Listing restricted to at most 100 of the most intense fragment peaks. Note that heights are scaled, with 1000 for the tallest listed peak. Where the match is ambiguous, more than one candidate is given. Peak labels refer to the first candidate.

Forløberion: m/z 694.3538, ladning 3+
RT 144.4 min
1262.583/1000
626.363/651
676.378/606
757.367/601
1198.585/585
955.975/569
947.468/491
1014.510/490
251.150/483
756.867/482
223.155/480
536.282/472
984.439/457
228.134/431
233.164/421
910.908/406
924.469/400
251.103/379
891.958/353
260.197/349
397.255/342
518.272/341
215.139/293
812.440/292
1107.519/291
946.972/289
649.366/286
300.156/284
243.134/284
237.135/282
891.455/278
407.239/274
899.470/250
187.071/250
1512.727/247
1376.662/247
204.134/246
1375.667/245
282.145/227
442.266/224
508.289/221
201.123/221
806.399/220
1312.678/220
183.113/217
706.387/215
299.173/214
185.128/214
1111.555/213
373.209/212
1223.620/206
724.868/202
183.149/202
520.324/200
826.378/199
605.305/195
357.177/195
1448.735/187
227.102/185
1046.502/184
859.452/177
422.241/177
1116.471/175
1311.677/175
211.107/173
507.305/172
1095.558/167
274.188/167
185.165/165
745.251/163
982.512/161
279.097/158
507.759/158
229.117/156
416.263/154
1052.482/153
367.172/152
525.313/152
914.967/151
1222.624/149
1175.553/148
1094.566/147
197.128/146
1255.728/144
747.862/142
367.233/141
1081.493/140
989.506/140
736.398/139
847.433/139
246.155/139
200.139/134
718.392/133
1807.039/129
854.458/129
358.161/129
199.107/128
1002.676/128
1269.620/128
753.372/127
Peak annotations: 260.197 y2 +IK; 397.255 y3 +H; 525.313 y4 +Q; 626.363 y5 +T; 812.440 y6 +W; 899.470 y7 +S; 1046.502 y8 +M[Oxidation]; 1175.553 y9 +E; 1262.583 y10 +S; 1375.667 y11 +I; 1512.727 y12 +H; 756.867 y12++; 806.399 y13++ +V; 891.455 y15++ +GL; 955.975 y16++ +E; 300.156 b3 +GIE; 357.177 b4 +G; 706.387 b7 +LVH; 518.272 b10++ +ISE; 1269.620 b12 +M[Oxidation]S; 507.305 y4-H2O; 508.289 y4-NH3; 982.512 y8-CH4SO; 1111.555 y9-CH4SO; 1198.585 y10-CH4SO; 1311.677 y11-CH4SO; 1448.735 y12-CH4SO; 724.868 y12-CH4SO++; 747.862 y12-H2O++; 859.452 y15-CH4SO++; 946.972 y16-H2O++; 947.468 y16-NH3++; 282.145 b3-H2O; 367.172 internal TQH; 407.239 internal GLVH; 757.367 y12++ isotope; 891.958 y15++ isotope; 1312.678 y11-CH4SO isotope; 1376.662 y11 isotope
ID: GIEGLVHISEM[Oxidation]SWTQHIK
P(correct): 0.99
Close rivals: none
Modified residues: oxidation on M11
Formula: C92H145N25O28S
Calculated mass: 2080.0412 Da
Precursor mass error: -0.8 ppm
Explained intensity: 45%
Cleavages seen: 15 of 17
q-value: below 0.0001
Precursor neutral mass: 2080.040 Da
Order not shown by the fragments: G1-I2, I17-K18

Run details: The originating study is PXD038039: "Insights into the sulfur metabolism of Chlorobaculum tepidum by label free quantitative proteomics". Sample from Chlorobaculum tepidum TLS. The protein sample was treated with trypsin for digestion. The data were collected using HCD fragmentation.